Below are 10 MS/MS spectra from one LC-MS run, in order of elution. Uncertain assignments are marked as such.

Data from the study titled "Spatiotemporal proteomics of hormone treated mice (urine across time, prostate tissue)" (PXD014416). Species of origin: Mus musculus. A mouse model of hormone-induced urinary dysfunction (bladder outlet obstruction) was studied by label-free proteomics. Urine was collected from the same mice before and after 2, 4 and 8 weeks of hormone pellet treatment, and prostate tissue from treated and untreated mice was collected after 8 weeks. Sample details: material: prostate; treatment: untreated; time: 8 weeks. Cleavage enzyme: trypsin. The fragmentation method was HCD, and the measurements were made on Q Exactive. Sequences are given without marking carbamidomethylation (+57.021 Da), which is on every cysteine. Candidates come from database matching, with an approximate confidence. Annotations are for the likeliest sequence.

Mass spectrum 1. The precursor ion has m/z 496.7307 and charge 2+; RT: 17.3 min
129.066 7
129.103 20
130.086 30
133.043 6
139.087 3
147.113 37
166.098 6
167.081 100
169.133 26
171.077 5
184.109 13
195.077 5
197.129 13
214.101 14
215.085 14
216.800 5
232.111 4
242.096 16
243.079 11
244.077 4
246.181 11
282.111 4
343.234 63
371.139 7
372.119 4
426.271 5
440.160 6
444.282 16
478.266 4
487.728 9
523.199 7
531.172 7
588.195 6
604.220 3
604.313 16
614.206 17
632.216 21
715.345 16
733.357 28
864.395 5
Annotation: 147.113 = y1 +K, 246.181 = y2 +V, 343.234 = y3 +P, 444.282 = y4 +T, 604.313 = y5 +C, 733.357 = y6 +E, 864.395 = y7 +M, 129.103 = y1-H2O, 130.086 = y1-NH3, 426.271 = y4-H2O, 715.345 = y6-H2O, 242.096 = b2-H2O, 243.079 = b2-NH3, 371.139 = b3-H2O, 372.119 = b3-NH3, 531.172 = b4-H2O, 632.216 = b5-H2O, 232.111 = a2, 487.728 = precursor-H2O^2, 169.133 = int(PV-CO), 197.129 = int(PV), 133.043 = immonium C(cam)
Ranking:
  QMECTPVK: near certain

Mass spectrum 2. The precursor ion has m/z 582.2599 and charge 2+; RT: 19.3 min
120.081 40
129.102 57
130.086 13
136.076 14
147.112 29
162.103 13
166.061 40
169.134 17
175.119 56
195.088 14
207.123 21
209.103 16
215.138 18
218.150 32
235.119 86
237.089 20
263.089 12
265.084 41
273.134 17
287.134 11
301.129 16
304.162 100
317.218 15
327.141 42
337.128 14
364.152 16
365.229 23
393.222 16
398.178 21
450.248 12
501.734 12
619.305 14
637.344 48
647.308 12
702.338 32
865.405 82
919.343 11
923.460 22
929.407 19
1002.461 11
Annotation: 175.119 = y1 +R, 304.162 = y2 +E, 619.305 = y5 +SLD, 929.407 = y7 +YM(+15.99), 235.119 = b2 +PH, 398.178 = b3 +Y, 287.134 = y2-NH3, 702.338 = y6-CH4SO, 865.405 = y7-CH4SO, 1002.461 = y8-CH4SO, 207.123 = a2, 136.076 = immonium Y
Ranking:
  PHYM(+15.99)SLDER: near certain

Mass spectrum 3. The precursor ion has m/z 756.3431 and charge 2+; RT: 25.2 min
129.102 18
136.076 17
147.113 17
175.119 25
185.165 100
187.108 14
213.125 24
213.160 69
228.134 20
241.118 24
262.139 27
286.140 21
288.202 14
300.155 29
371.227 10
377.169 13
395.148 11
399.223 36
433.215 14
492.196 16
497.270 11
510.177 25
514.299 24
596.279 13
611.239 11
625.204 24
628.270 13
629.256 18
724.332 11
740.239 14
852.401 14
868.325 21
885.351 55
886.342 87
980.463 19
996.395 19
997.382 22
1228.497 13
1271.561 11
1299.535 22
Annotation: 147.113 = y1 +K, 262.139 = y2 +D, 377.169 = y3 +N(+0.98), 492.196 = y4 +D, 629.256 = y5 +H, 395.148 = y6^2 +C, 886.342 = y7 +P, 1228.497 = y10 +DVQ, 1299.535 = y11 +A, 213.160 = b2 +VL, 399.223 = b4 +AD, 129.102 = y1-H2O, 611.239 = y5-H2O, 868.325 = y7-H2O, 996.395 = y8-H2O, 997.382 = y8-NH3, 185.165 = a2, 228.134 = int(VQ), 286.140 = int(ADV), 300.155 = int(LAD), 510.177 = int(PCHD), 625.204 = int(PCHDN(+0.98)), 740.239 = int(PCHDN(+0.98)D)
Ranking:
  VLADVQPCHDN(+0.98)DK: near certain

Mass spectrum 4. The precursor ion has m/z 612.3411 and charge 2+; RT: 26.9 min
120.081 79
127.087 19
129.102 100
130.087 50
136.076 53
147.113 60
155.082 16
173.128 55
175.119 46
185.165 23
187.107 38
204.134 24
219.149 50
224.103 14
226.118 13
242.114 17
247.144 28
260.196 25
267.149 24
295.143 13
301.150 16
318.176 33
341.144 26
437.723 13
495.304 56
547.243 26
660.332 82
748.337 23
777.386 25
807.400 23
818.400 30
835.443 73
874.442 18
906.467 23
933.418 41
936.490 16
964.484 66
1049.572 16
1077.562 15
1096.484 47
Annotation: 147.113 = y1 +K, 260.196 = y2 +L, 495.304 = b4, 835.443 = b7 +PQD, 964.484 = b8 +E, 1077.562 = b9 +L, 129.102 = y1-H2O, 130.087 = y1-NH3, 936.490 = a8, 1049.572 = a9, 341.144 = int(PQD)
Ranking:
  RPLQPQDELK: likely

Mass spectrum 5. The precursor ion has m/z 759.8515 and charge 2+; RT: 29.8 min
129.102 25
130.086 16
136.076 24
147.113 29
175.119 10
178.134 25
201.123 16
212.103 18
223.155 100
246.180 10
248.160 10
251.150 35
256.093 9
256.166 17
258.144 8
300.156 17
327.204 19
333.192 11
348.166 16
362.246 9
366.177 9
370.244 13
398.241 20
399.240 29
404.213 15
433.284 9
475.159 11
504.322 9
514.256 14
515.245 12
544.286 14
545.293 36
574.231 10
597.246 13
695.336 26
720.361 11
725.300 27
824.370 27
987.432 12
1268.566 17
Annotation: 147.113 = y1 +K, 404.213 = y3 +NE(+14.02), 695.336 = y5 +YQ, 1268.566 = y10, 251.150 = b2 +HI, 366.177 = b3 +D, 597.246 = b5 +CA, 725.300 = b6 +Q, 824.370 = b7 +V, 987.432 = b8 +Y, 129.102 = y1-H2O, 130.086 = y1-NH3, 514.256 = y4-H2O, 515.245 = y4-NH3, 348.166 = b3-H2O, 223.155 = a2, 475.159 = int(DCAQ), 136.076 = immonium Y
Ranking:
  HIDCAQVYQNE(+14.02)K: likely

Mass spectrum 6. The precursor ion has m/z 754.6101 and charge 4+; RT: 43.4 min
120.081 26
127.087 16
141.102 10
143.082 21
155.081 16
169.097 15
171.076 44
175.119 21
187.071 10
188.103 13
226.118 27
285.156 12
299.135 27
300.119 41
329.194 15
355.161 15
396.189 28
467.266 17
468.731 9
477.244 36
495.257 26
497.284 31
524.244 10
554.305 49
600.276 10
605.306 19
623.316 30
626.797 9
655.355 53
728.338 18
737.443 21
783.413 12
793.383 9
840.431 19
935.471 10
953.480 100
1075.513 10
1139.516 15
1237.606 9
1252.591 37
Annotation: 175.119 = y1 +R, 1252.591 = y10, 626.797 = y10^2, 187.071 = b2 +AD, 120.081 = immonium F
Ranking:
  ADPLDPCMKHFHISIHQQQHNYAAR picked at isotope +1: toss-up

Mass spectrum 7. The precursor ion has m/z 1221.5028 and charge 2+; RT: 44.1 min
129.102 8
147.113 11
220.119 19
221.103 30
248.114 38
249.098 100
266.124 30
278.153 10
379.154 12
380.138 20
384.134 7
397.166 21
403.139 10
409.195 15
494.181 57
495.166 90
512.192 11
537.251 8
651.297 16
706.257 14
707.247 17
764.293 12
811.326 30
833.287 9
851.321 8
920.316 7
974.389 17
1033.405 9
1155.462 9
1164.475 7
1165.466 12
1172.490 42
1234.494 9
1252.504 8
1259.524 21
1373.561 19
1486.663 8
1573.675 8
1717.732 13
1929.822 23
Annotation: 147.113 = y1 +K, 278.153 = y2 +M, 409.195 = y3 +M, 537.251 = y4 +Q, 651.297 = y5 +N, 811.326 = y6 +C, 974.389 = y7 +Y, 1172.490 = y9 +PT, 1259.524 = y10 +S, 1373.561 = y11 +N, 1573.675 = y13 +SI, 1717.732 = y15 +GS, 1929.822 = y17 +PD, 266.124 = b2 +QH, 397.166 = b3 +M, 512.192 = b4 +D, 129.102 = y1-H2O, 1155.462 = y9-NH3, 248.114 = b2-H2O, 249.098 = b2-NH3, 379.154 = b3-H2O, 380.138 = b3-NH3, 494.181 = b4-H2O, 495.166 = b4-NH3, 706.257 = b6-H2O, 707.247 = b6-NH3, 1164.475 = b11-H2O, 1165.466 = b11-NH3, 384.134 = int(HMD), 403.139 = int(CNQ)
Ranking:
  QHMDPDGSSINSPTYCNQMMK picked at isotope +1: near certain

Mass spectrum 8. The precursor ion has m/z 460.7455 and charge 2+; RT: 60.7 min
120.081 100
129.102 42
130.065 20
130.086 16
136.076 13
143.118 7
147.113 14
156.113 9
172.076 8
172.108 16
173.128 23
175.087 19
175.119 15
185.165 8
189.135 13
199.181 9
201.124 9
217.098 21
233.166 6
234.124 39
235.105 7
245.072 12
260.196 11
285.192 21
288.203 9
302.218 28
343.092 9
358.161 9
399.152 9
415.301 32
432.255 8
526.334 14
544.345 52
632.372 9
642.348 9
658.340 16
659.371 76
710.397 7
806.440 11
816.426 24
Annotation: 189.135 = y1 +R(+14.02), 302.218 = y2 +L, 415.301 = y3 +I, 544.345 = y4 +E, 659.371 = y5 +D, 806.440 = y6 +F, 172.108 = y1-NH3, 285.192 = y2-NH3, 526.334 = y4-H2O, 642.348 = y5-NH3, 234.124 = a2, 358.161 = int(DEI), 120.081 = immonium F
Ranking:
  NFDEILR(+14.02): very likely

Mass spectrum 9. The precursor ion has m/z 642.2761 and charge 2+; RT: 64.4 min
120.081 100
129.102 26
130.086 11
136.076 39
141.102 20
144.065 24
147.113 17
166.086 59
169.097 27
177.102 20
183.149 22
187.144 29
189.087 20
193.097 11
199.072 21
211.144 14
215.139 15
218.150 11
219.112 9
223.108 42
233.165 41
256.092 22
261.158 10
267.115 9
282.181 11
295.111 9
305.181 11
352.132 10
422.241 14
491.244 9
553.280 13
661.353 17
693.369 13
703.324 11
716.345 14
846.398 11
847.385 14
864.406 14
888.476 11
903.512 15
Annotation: 147.113 = y1 +K, 218.150 = y2 +A, 422.241 = y4 +GF, 553.280 = y5 +M, 716.345 = y6 +Y, 847.385 = y7 +M, 129.102 = y1-H2O, 130.086 = y1-NH3, 199.072 = b2-H2O, 256.092 = b3-H2O, 189.087 = a2, 352.132 = int(GYM), 120.081 = immonium F, 136.076 = immonium Y
Ranking:
  DTGYMYMGFAK: near certain

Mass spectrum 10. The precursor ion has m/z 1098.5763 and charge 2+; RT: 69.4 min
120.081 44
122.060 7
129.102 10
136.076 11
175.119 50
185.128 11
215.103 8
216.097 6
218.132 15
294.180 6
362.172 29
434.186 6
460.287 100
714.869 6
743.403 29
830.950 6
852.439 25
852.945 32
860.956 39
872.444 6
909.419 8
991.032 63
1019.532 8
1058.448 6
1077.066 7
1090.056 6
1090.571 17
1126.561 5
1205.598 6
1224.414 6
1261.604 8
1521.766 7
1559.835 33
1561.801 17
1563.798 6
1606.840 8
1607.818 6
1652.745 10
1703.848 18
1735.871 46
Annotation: 175.119 = y1 +R, 460.287 = y4 +ATI, 743.403 = y7 +PAD, 872.444 = y8 +E, 860.956 = y16^2, 991.032 = y18^2 +FL, 215.103 = b2 +VD, 362.172 = b3 +F, 1735.871 = b16, 1606.840 = y15-NH3, 852.439 = y16-NH3^2, 294.180 = int(PPV), 120.081 = immonium F, 852.945 = y16-NH3^2 isotope
Ranking:
  VDFLPPVGVENREPADATIR picked at isotope +1: very likely